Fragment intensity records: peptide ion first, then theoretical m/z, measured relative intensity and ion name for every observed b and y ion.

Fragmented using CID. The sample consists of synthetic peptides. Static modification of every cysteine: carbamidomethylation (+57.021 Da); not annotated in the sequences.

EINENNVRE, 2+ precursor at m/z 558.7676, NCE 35
243.134 8 b2
304.162 100 y2
357.177 3 b3
380.683 2 y6++
403.230 29 y3
437.704 51 y7++
485.241 21 b8++
486.219 10 b4
494.246 3 y8++
517.273 25 y4
600.262 2 b5
631.316 56 y5
714.305 4 b6
760.358 21 y6
813.374 11 b7
874.401 41 y7
969.475 3 b8

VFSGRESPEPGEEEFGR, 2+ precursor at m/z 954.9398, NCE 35
379.209 12 y3
508.251 10 y4
547.299 7 b5
637.294 15 y5
676.341 9 b6
759.845 2 y13++
763.373 9 b7
766.337 3 y6
788.355 4 y14++
823.358 5 y7
831.871 4 y15++
860.426 8 b8
905.406 2 y16++
920.411 100 y8
989.469 70 b9
1049.453 3 y9
1086.521 2 b10
1143.543 3 b11
1146.506 30 y10
1233.538 23 y11
1272.585 16 b12
1362.581 8 y12
1401.628 11 b13
1530.671 14 b14
1677.739 1 b15
1734.761 4 b16

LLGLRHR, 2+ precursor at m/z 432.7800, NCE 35
175.119 76 y1
227.175 14 b2
284.197 8 b3
312.178 30 y2
319.696 19 y5++
345.724 3 b6++
376.238 24 y6++
397.281 3 b4
468.279 3 y3
553.382 35 b5
638.385 16 y5
690.441 100 b6